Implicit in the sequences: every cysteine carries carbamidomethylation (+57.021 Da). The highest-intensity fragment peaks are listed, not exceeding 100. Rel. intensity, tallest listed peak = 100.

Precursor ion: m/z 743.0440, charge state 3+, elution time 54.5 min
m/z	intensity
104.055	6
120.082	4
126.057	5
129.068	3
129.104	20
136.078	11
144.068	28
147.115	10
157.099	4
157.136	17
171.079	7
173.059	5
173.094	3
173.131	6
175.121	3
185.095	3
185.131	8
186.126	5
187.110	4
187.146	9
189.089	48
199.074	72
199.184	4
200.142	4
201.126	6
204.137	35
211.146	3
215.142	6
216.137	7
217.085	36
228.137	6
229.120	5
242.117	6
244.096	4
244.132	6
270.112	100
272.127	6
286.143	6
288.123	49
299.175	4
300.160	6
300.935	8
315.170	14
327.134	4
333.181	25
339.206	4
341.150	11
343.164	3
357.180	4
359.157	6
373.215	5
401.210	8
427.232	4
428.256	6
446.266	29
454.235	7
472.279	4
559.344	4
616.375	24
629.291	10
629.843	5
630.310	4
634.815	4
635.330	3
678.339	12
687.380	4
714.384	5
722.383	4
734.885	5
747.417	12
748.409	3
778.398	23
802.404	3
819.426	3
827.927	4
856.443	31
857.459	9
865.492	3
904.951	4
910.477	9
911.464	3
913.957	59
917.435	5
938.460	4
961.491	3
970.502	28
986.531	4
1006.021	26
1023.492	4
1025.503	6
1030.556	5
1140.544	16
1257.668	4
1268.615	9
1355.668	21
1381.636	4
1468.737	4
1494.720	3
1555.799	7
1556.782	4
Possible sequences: {"DTAIDGVSISKDDYMGIIEGK": "almost certain, 99%"}
Precursor error: +16.9 ppm; Explained intensity: 77%; Cleavages seen: 18 of 20; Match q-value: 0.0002
Fragment annotation:
y1: 147.115
y2: 204.137
y3: 333.181
y4: 446.266
y6: 616.375
y7: 747.417
y8: 910.477
y9: 1025.503
y10: 1140.544
y11++: 634.815
y12: 1355.668
y12++: 678.339
y13++: 734.885
y14: 1555.799
y14++: 778.398
y15++: 827.927
y16++: 856.443
y17++: 913.957
y18++: 970.502
y19++: 1006.021
b2: 217.085
b3: 288.123
b4: 401.210
y1-H2O: 129.104
y2-H2O: 186.126
y2-NH3: 187.110
y3-H2O: 315.170
y4-H2O: 428.256
y15-NH3++: 819.426
y17-H2O++: 904.951
y18-H2O++: 961.491
b2-H2O: 199.074
b3-H2O: 270.112
a2: 189.089
a4: 373.215
int. GV: 157.099
int. AI-CO: 157.136
int. DG: 173.059
int. TA: 173.094
int. SI-CO: 173.131
int. AI: 185.131
int. SI: 201.126
int. SK: 216.137
int. ID: 229.120
int. KD: 244.132
int. DGV: 272.127
int. IDG: 286.143
int. AID: 300.160
int. AIDG: 357.180
Imm-M: 104.055
Imm-Y: 136.078

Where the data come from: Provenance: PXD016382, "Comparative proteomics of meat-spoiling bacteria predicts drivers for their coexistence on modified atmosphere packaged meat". Recorded for this sample: material: bacterial cells; medium: meat simulation medium; time: exponential growth phase. The sample was digested using trypsin. Acquisition: HCD on Q Exactive HF-X.